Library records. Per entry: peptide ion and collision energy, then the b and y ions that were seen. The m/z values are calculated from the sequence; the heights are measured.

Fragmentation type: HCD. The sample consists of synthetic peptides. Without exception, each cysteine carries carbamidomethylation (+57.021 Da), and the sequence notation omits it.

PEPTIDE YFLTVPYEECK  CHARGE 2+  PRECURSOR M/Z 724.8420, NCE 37
147.113  438 = y1
307.143  4038 = y2
311.139  5302 = b2
413.176  433 = y6(2+)
424.223  424 = b3
436.186  1467 = y3
525.271  303 = b4
565.229  2178 = y4
728.292  1382 = y5
825.345  9999 = y6
924.413  981 = y7
1025.461  709 = y8
1138.545  559 = y9

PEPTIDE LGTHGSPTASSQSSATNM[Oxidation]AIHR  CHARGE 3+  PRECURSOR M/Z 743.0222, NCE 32
175.119  7924 = y1
312.178  8935 = y2
409.219  2464 = b4
425.262  3117 = y3
429.716  4343 = y7(2+)
465.235  2477 = y8(2+)
496.299  2298 = y4
508.751  2376 = y9(2+)
552.267  2888 = y10(2+)
553.273  5737 = b6
606.286  4069 = b13(2+)
616.296  2251 = y11(2+)
643.334  2398 = y5
703.328  1942 = y13(2+)
751.373  1971 = b8
757.377  5400 = y6
822.410  6508 = b9
837.897  3520 = y16(2+)
858.425  6987 = y7
909.442  3488 = b10
909.924  3762 = y18(2+)
929.462  5649 = y8
978.453  5746 = y19(2+)
1016.494  6122 = y9
1103.526  9999 = y10

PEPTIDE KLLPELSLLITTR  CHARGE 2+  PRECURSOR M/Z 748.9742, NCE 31
175.119  476 = y1
355.270  2452 = b3
571.843  998 = y10(2+)
628.385  908 = y11(2+)
803.499  875 = y7
916.583  742 = y8
1045.625  742 = y9
1142.678  9999 = y10
1255.762  1454 = y11
1368.846  803 = y12

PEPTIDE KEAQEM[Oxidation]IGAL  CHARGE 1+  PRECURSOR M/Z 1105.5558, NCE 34
132.102  384 = y1
203.139  524 = y2
258.145  2450 = b2
260.160  558 = y3
329.182  1974 = b3
373.245  1296 = y4
457.241  5156 = b4
520.280  1154 = y5
586.283  9999 = b5
649.323  500 = y6
733.319  7914 = b6
777.381  338 = y7
846.403  7289 = b7
848.418  334 = y8
903.424  2462 = b8
974.461  4472 = b9

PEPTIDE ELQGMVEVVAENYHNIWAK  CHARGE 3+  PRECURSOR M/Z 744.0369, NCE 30
147.113  5805 = y1
218.150  4570 = y2
243.134  3015 = b2
404.229  5029 = y3
523.264  1348 = y8(2+)
623.304  6244 = y10(2+)
631.356  4995 = y5
672.838  7758 = y11(2+)
722.373  5966 = y12(2+)
768.415  5248 = y6
786.894  7929 = y13(2+)
836.428  6830 = y14(2+)
886.434  4357 = b8
930.459  4443 = y16(2+)
931.478  5268 = y7
985.502  1197 = b9
994.488  2307 = y17(2+)
1045.521  4775 = y8
1174.564  4843 = y9
1245.601  9999 = y10
1344.670  6069 = y11
1443.738  1374 = y12
1572.781  773 = y13

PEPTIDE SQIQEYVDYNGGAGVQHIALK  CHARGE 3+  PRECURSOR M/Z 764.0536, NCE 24
147.113  735 = y1
216.098  9999 = b2
260.197  389 = y2
329.182  2378 = b3
331.234  782 = y3
433.266  421 = y8(2+)
444.318  403 = y4
457.241  696 = b4
468.785  144 = y9(2+)
497.296  423 = y10(2+)
525.806  649 = y11(2+)
581.377  275 = y5
586.283  1105 = b5
664.359  463 = y13(2+)
709.436  609 = y6
721.873  1119 = y14(2+)
749.346  728 = b6
771.407  1385 = y15(2+)
848.415  338 = b7
852.939  2450 = y16(2+)
865.525  1062 = y8
917.460  3315 = y17(2+)
936.562  291 = y9
963.442  253 = b8
981.489  3303 = y18(2+)
993.584  356 = y10
1038.031  3740 = y19(2+)
1050.605  1009 = y11
1072.524  210 = b20(2+)
1126.505  195 = b9
1164.648  350 = y12
1327.712  263 = y13
1442.739  250 = y14

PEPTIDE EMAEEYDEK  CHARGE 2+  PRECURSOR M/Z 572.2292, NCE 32
147.113  2556 = y1
261.090  1481 = b2
276.155  3830 = y2
391.182  2820 = y3
554.246  4826 = y4
683.288  6923 = y5
812.331  4970 = y6
883.368  9999 = y7

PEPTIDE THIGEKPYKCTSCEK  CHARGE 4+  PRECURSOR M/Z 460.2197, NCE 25
147.113  749 = y1
239.114  5776 = b2
276.155  94 = y2
333.682  370 = b6(2+)
352.194  1754 = b9(3+)
352.198  1754 = b3
382.208  213 = b7(2+)
391.507  4213 = y9(3+)
392.652  924 = y6(2+)
405.538  550 = b10(3+)
409.219  699 = b4
434.206  365 = y10(3+)
436.186  735 = y3
439.220  128 = b11(3+)
456.699  882 = y7(2+)
463.740  351 = b8(2+)
468.231  168 = b12(3+)
496.227  1911 = y12(3+)
521.575  285 = b13(3+)
523.218  1377 = y4
527.788  446 = b9(2+)
533.922  6723 = y13(3+)
538.262  2145 = b5
564.589  629 = b14(3+)
579.608  1658 = y14(3+)
586.757  9999 = y9(2+)
607.803  97 = b10(2+)
624.266  1103 = y5
650.805  287 = y10(2+)
666.357  988 = b6
715.326  259 = y11(2+)
743.837  1216 = y12(2+)
784.296  881 = y6
800.379  115 = y13(2+)
912.391  466 = y7
1075.455  120 = y8

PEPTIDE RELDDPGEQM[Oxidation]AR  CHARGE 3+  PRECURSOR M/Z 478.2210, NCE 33
175.119  1289 = y1
246.156  937 = y2
261.129  258 = y4(2+)
286.151  316 = b2
392.185  350 = b7(2+)
393.191  980 = y3
399.235  374 = b3
402.687  2430 = y7(2+)
460.201  249 = y8(2+)
514.262  1972 = b4
521.250  2834 = y4
629.289  9999 = b5
650.293  1504 = y5
707.314  2261 = y6
783.363  1954 = b7
804.367  381 = y7